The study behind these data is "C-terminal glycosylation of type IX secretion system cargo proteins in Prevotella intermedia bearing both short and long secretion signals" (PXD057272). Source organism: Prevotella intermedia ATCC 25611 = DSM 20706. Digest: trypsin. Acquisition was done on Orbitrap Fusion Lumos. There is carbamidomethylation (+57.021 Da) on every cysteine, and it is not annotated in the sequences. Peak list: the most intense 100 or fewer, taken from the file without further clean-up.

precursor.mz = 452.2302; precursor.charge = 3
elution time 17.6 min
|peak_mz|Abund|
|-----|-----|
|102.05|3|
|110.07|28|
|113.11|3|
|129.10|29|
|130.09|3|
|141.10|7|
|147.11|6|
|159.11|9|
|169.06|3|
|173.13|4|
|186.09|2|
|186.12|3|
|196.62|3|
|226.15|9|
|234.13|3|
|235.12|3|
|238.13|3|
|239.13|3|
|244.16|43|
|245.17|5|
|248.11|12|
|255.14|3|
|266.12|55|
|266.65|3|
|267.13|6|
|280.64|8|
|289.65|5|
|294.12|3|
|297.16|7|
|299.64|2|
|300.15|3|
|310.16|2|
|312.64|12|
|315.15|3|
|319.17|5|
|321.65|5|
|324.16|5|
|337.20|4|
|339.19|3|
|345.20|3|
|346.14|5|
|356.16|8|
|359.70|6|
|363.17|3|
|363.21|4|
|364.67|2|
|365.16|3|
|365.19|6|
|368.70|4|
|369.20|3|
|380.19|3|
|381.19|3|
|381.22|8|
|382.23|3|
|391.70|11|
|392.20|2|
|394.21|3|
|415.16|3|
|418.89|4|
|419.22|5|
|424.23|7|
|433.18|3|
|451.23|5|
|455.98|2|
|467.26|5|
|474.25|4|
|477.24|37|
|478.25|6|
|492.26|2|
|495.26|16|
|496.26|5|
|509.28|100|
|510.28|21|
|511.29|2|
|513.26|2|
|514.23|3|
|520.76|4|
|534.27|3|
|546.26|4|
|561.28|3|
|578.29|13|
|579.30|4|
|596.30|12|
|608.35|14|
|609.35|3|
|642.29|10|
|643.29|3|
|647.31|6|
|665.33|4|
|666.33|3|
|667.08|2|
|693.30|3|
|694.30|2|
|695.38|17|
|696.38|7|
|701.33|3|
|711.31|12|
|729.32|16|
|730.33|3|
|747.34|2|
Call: EGKPTM(ox)SVGAHPK, confident
Mods: oxidation on M6 | Calculated monoisotopic mass: 1353.6711 Da | Explained intensity: 63% | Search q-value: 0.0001 | Measured neutral mass: 1353.669 Da | Order not fixed by the main ion series: E1-K3, P4-T5, G9-A10
Ions assigned: y1 = 147.11, y2 = 244.16, y3 = 381.22, y5 = 509.28, y5++ = 255.14, y6 = 608.35, y7 = 695.38, y10++ = 520.76, b5 = 513.26, b7 = 747.34, y1-H2O = 129.10, y1-NH3 = 130.09, y2-H2O = 226.15, y3-H2O = 363.21, y5-NH3 = 492.26, y7-H2O++ = 339.19, b2-H2O = 169.06, b3-H2O = 297.16, b4-H2O = 394.21, b5-H2O = 495.26, b6-CH4SO = 596.30, b6-H2O = 642.29, b6-H2O++ = 321.65, b7-H2O = 729.32, b7-H2O++ = 365.16, a1 = 102.05, internal GK = 186.12, internal HP = 235.12, internal GAH = 266.12, internal PTM(ox) = 346.14, internal GAHP = 363.17, internal VGAH = 365.19, internal PTM(ox)S = 433.18, imm(H) = 110.07, y2 isotope = 245.17, internal GAH isotope = 267.13, y3 isotope = 382.23, b5-H2O isotope = 496.26, y5 isotope = 510.28, y5 2nd isotope = 511.29, y6 isotope = 609.35, b6-H2O isotope = 643.29, y7 isotope = 696.38, b7-H2O isotope = 730.33